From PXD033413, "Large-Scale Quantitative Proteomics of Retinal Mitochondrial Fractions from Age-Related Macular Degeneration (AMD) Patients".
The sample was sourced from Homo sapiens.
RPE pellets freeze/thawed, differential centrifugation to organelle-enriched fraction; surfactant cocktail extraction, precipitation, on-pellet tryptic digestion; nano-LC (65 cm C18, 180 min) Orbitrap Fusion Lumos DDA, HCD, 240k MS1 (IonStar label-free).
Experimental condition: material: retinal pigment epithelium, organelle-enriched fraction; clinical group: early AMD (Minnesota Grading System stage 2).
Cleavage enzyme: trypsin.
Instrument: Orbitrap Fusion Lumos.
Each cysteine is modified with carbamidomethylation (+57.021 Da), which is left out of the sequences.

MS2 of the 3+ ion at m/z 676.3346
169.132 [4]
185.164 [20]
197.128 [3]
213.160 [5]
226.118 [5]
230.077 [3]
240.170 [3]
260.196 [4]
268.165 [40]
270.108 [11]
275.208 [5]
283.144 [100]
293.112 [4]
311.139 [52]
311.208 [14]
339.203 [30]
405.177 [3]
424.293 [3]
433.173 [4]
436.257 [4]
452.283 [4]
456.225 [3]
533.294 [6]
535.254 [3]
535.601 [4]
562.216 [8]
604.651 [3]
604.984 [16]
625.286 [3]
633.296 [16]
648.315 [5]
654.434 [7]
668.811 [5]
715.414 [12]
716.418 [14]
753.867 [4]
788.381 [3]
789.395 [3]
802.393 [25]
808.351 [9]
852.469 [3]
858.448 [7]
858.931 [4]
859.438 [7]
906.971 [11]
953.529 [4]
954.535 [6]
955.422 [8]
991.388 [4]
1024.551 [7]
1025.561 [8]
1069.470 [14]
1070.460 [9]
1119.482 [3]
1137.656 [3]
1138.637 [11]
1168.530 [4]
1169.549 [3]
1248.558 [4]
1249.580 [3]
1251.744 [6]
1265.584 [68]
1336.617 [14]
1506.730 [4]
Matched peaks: y2 275.208, y4 533.294, y5 648.315, y6 808.351, y7 955.422, y8 1069.470, y9 1168.530, y10 1265.584, y10++ 633.296, y11 1336.617, y11++ 668.811, y13 1506.730, y13++ 753.867, y14++ 802.393, y15++ 858.931, b2 311.139, y10-NH3 1248.558, a2 283.144, internal PV-CO 169.132, internal PV 197.128, internal LPG 268.165, internal PGLA 339.203, internal PGLAP 436.257, y15++ iso1 859.438
Candidate: FYLPGLAPVNFCDEEKK
Confidence: 0.99
Modifications: only the fixed ones
Chemical formula: C94H139N21O27S
Calculated mass: 2025.9870 Da
Precursor mass error: -2.5 ppm
Share of listed intensity explained: 63%
Protein: Transmembrane 9 superfamily member 2 (TM9SF2, Q99805)
Residues: 36-52
Species: Homo sapiens
Peptide ends: one end was not made by the enzyme